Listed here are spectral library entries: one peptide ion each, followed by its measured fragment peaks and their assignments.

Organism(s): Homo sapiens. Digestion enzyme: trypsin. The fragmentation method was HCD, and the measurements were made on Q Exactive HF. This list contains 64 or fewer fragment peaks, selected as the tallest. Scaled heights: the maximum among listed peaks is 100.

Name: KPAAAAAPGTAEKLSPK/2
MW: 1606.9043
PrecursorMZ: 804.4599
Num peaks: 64
129.103 26 y1-18
147.113 8 y1
169.097 9 int(PA)
175.119 7
209.129 4 b2-17
226.155 25 b2
240.134 24 int(PAA)
244.166 40 y2
279.182 14 b3-18
285.156 6 int(AAAA)
297.192 18 b3
303.248 5
311.171 23 int(PAAA)
331.198 29 y3
354.214 5
368.229 21 b4
382.208 20 int(PAAAA)
411.273 4 a5
425.251 5
439.267 23 b5
444.284 8 y4
453.244 18 int(PAAAAA)
510.304 29 b6
553.345 6 a7
572.376 9 y5
581.341 64 b7
584.299 8
630.356 6 b14-18^2
639.369 7 b14^2
673.874 5 b15-18^2
679.378 7
682.881 18 b15^2
697.390 6
731.905 4 y16-17^2
740.414 24 y16^2
740.912 28 y16^2 M+1
772.447 4
783.414 6
784.419 18
786.440 4
786.950 5
787.422 5
787.920 6
795.455 44 parent-18^2
795.955 52 parent-18^2 M+1
796.435 55
796.921 36
855.455 5
907.499 5 b11
926.491 4
1009.571 6 y10-18
1027.578 100 y10
1036.547 13 b12
1098.615 34 y11
1100.608 5
1164.648 6 b13
1169.656 29 y12
1240.690 20 y13
1259.713 5 b14-18
1277.724 9 b14
1311.730 15 y14
1364.754 21 b15
1382.766 15 y15
1479.820 10 y16
Chance of being right: 99%